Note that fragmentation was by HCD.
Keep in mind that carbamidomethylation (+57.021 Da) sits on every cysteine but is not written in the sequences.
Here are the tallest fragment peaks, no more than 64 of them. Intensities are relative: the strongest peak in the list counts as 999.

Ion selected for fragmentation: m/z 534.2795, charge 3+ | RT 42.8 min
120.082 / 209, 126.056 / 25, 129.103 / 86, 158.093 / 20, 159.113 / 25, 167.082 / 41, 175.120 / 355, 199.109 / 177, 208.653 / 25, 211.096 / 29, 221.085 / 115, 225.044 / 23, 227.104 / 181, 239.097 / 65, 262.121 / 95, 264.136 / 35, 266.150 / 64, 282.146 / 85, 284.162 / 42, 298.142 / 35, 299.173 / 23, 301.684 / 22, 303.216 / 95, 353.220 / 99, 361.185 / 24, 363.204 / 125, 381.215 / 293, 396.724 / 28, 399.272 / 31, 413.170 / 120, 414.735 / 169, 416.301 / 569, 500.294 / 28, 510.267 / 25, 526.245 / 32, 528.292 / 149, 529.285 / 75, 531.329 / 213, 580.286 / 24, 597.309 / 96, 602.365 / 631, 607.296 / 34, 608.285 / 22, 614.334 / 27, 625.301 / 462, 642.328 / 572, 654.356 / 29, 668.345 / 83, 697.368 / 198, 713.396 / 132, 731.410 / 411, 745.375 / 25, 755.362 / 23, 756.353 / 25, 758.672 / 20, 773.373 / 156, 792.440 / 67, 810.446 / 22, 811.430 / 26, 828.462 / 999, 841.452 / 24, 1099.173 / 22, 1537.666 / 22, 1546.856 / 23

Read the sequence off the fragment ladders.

For the precursor at m/z 534.2795 in charge state 3+, the neutral mass is 1599.817 Da.

The y-ion series, read from the C-terminus, with a start of 19.018 (water plus a proton):
y1 175.120: +156.102 = R
y2 303.216: +128.096 = K
y3 416.301: +113.085 = L/I
y4 531.329: +115.028 = D
y5 602.365: +71.036 = A
y6 731.410: +129.045 = E
y7 828.462: +97.052 = P
Difference between MH+ and the last y ion: 772.36 = a gap (residues unknown)

Reading from the N-terminal end, the b series starts at a proton (1.007):
b? 282.146: +281.139 = a gap (residues unknown)
b? 381.215: +99.069 = V
b? 642.328: +261.113 = a gap (could be F + N, in either order)
b? 773.373: +131.045 = M

That gives {281.139}V{261.113}MPEADLKR; these steps do not settle the rest. Mass does not tell L from I, so L stands for either.

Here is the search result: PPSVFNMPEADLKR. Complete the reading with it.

281.139: PPS, 281.138 by calculation
261.113: FN, 261.111 by calculation
The whole peptide comes to 1599.808 Da, against 1599.817 measured.

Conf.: firm, 99%
Peak labels: 120.08 F immonium, 158.09 y1-NH3, 175.12 y1, 199.11 PE-CO internal, 208.65 y3^2+, 227.10 PE internal, 262.12 FN internal, 264.14 b3-H2O, 266.15 PSV-H2O internal, 282.15 b3, 284.16 PSV internal, 298.14 PEA internal, 301.68 y5^2+, 303.22 y2, 353.22 a4, 363.20 b4-H2O, 381.22 b4, 399.27 y3-NH3, 413.17 PEAD internal, 414.74 y7^2+, 416.30 y3, 531.33 y4, 602.37 y5, 614.33 a6, 625.30 b6-NH3, 642.33 b6, 713.40 y6-H2O, 731.41 y6, 745.38 a7, 755.36 b7-H2O, 773.37 b7, 810.45 y7-H2O, 811.43 y7-NH3, 828.46 y7